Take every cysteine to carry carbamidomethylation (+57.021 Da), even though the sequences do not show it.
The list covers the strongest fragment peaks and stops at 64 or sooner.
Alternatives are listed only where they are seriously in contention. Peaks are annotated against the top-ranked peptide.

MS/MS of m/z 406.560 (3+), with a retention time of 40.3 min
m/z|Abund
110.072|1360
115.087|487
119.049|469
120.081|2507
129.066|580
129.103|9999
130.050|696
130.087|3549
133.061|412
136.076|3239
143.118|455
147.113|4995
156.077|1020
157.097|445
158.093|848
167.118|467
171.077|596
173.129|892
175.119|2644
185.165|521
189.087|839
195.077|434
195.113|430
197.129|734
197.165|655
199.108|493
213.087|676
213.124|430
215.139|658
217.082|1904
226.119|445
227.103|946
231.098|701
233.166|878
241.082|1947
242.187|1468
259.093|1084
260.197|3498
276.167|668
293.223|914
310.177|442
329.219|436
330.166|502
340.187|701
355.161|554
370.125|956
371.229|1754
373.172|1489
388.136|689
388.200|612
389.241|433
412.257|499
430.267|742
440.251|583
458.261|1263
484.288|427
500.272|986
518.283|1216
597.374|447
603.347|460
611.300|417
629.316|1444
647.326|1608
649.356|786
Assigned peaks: {"y1-H2O": 129.10, "y1-NH3": 130.09, "y1": 147.11, "b2": 242.19, "y2": 260.20, "b3": 329.22, "int(SEI)": 330.17, "int(EEE-H2O)": 370.13, "y3-H2O": 371.23, "int(EEE)": 388.14, "y3": 389.24, "a4": 430.27, "b4-H2O": 440.25, "b4": 458.26, "y4-H2O": 500.27, "y4": 518.28, "y5-H2O": 629.32, "y5": 647.33}
Candidate peptides:
1. LKSEIEEELK (99%)
Mods: none | Calculated mass: 1216.6551 Da | Bond coverage: 8 of 9 | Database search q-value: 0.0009 | Organism: Mus musculus | Precursor neutral mass: 1216.658 Da | Residues whose order the peaks leave open: L1-K2

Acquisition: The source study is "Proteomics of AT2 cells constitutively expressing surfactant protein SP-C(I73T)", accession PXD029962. The sample material stems from Mus musculus. Proteomic comparison of isolated lung alveolar type 2 cells from postnatal day 21 mice. Mice carry the surfactant protein C I73T knock-in mutation, with or without AT2-specific Emc3 deletion, and are compared with controls. The aim is to see how Emc3 loss changes the proteome altered by the mutation. Recorded for this sample: strain: C57BL/6J; material: isolated lung alveolar type 2 cells; genotype: wild type (WT/CreERT). Proteins were proteolysed with trypsin. Instrument: Q Exactive HF; fragmentation: HCD.